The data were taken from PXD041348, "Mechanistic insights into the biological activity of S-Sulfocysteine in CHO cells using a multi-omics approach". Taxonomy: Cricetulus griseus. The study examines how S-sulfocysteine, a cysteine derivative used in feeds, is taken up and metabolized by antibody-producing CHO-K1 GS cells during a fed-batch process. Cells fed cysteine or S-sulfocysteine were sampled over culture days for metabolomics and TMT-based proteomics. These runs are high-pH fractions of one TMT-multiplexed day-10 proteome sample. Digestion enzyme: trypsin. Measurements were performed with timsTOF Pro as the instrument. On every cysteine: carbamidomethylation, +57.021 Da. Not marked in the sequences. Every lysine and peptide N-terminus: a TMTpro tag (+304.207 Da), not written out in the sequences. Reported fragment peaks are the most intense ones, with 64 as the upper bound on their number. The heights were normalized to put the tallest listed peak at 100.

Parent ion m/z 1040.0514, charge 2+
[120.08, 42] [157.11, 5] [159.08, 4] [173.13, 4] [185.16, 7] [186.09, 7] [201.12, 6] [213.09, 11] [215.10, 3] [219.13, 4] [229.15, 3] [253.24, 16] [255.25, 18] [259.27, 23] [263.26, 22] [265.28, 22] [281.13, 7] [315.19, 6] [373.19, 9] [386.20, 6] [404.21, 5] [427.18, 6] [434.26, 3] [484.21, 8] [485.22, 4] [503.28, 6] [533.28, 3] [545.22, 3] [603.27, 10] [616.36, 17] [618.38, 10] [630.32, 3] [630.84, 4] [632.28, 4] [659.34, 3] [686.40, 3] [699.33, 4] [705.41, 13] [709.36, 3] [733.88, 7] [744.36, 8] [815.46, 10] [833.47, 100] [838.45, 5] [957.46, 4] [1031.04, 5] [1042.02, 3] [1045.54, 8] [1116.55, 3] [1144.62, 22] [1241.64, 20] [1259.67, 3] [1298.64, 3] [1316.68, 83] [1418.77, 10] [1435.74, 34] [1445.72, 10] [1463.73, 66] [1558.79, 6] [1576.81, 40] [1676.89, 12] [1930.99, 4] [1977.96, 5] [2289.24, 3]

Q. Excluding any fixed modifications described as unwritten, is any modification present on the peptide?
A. No, nothing to report.

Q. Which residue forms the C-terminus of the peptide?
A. Leucine or isoleucine (L/I)

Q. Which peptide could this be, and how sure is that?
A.
1) ELASQPDVDGFLVGGASL - 0.99

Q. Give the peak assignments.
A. b5 833.47, b10 1316.68, b11 1463.73, imm(F) 120.08, b12 1576.81, a11 1435.74, b8 1144.62, b9-H2O 1241.64, y7 616.36, b4 705.41, PD internal 213.09, b3 618.38, b11-H2O 1445.72, b5-H2O 815.46, b7 1045.54, PDVDG internal 484.21, GGA internal 186.09, y6 503.28, PDVD internal 427.18, b12-H2O 1558.79, y5-H2O 386.20, y5 404.21, prec-H2O++ 1031.04, y2 219.13, b17-NH3 1930.99, AS internal 159.08, b10-H2O 1298.64, DV internal 215.10, b1 434.26

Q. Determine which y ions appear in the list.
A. y2, y5, y6 and y7.

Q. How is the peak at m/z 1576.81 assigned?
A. The peak at m/z 1576.81 belongs to b12, i.e. the first 12 residues (ELASQPDVDGFL), charge 1+.